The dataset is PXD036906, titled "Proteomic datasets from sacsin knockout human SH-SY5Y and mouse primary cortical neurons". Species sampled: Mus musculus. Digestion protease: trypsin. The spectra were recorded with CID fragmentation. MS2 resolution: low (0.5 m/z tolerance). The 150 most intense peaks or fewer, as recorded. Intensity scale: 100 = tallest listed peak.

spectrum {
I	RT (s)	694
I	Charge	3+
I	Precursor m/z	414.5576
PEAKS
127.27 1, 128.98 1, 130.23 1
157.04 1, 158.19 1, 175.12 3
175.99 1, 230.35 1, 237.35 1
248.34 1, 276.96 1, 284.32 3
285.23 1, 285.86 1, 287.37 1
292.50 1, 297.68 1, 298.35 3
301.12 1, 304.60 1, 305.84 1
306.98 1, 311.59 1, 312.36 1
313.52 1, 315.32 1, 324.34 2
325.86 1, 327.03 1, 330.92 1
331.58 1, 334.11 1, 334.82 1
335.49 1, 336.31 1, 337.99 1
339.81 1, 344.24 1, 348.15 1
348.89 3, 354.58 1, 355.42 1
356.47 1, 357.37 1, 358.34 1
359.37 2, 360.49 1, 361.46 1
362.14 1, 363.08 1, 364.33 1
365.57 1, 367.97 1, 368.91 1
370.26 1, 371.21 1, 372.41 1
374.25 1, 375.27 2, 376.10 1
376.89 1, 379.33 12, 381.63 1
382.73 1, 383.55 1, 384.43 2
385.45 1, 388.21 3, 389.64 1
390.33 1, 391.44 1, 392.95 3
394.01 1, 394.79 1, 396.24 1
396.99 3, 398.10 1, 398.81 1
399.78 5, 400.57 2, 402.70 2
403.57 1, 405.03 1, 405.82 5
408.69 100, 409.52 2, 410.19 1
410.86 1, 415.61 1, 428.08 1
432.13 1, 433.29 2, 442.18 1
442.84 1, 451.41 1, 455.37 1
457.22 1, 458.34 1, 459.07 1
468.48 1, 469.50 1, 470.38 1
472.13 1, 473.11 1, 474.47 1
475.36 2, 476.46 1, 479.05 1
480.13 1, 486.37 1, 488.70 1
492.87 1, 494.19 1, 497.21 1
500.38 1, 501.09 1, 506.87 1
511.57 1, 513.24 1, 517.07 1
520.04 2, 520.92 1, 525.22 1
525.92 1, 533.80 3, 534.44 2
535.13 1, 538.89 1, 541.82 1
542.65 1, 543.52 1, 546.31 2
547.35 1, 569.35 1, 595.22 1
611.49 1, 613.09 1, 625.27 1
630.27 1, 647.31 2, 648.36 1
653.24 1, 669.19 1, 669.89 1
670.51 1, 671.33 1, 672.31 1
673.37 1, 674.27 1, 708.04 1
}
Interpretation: (tmt)-EVHTAYHR [very high, 98%]
Calculated mass: 1240.6516 Da
Cleavages seen: 5 of 7
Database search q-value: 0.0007
Source protein: Unconventional myosin-XVI (Myo16, Q5DU14)
Position in protein: 1215-1222
Taxon: Mus musculus
Order not shown by the fragments: E1-V2, Y6-H7
Ion assignments: 175.12: y1+, 298.35: b3++, 348.89: b4++, 392.95: y6++, 408.69: prec-H2O+++, 475.36: y3+, 476.46: y3+ M+1, 546.31: y4+, 547.35: y4+ M+1, 647.31: y5+, 648.36: y5+ M+1